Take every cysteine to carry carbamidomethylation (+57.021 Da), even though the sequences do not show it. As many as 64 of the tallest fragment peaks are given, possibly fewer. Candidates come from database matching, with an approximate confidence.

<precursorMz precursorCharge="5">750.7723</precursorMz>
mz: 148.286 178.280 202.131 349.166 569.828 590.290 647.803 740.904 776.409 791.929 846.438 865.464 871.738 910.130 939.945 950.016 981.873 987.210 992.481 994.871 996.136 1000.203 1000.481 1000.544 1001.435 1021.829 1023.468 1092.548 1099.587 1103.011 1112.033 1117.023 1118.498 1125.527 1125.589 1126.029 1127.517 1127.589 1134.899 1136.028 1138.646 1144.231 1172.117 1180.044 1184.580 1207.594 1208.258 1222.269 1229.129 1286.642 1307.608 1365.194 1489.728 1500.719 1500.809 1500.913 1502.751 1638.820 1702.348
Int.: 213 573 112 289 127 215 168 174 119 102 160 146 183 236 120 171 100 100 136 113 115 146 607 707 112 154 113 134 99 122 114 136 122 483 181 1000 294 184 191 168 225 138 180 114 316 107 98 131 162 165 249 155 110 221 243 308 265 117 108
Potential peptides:
1. AHPRPPLPPGTSPASTFLGEVASGDDRSCSVLQM(+15.99)AK (90%)
Modified residues: oxidation on M34 | Formula: C160H257N47O53S2 | Bond coverage: 11 of 35 | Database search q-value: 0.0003 | Source protein: Phosphatidylinositol 3,4,5-trisphosphate 5-phosphatase 2 (Inppl1, Q6P549) | Location: 1094-1129
Peaks accounted for: z3 (349.166) | c27 3+ (910.130) | c11 (1138.646) | z10 2+ (590.290) | c33 3+ (1134.899) | z25 3+ (871.738) | c15 2+ (740.904) | c19 2+ (950.016) | z21 2+ (1136.028) | z11 2+ (647.803) | c26 2+ (1286.642) | c25 2+ (1229.129) | c29 3+ (992.481) | c11 2+ (569.828) | z7 (776.409) | z9 (1023.468) | z2 (202.131) | c35 3+ (1207.594) | c22 2+ (1099.587)

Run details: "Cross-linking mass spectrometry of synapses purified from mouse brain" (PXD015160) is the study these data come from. Organism: Mus musculus. Cross-linking mass spectrometry of mouse hippocampal synaptosomes cross-linked with DSSO to map synaptic protein complexes. Three biologically independent replicates were analysed, each fractionated by strong cation exchange. The sample: material: hippocampal synaptosomes; treatment: DSSO cross-linking. Proteins were digested with trypsin. Peptides were fragmented with ETD and the spectra were recorded on LTQ Orbitrap.